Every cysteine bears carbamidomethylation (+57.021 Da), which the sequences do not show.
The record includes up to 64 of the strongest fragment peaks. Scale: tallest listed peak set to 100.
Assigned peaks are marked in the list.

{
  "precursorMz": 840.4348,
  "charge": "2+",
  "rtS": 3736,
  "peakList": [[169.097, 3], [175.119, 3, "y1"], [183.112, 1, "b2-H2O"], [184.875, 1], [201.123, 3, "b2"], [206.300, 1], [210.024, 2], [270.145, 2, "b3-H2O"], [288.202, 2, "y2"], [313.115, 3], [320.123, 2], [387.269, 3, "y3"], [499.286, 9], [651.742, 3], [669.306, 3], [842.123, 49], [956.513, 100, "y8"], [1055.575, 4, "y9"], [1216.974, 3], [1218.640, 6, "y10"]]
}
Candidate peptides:
1. ISSSSYVPTQQDVLR 0.99
Modified residues: none; Matched intensity: 61%; Bond coverage: 7 of 14; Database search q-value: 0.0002

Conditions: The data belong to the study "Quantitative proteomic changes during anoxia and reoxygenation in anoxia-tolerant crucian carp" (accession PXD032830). Sample details: organism: Carassius carassius. The proteins had been digested by trypsin. The peptides were measured on Q Exactive.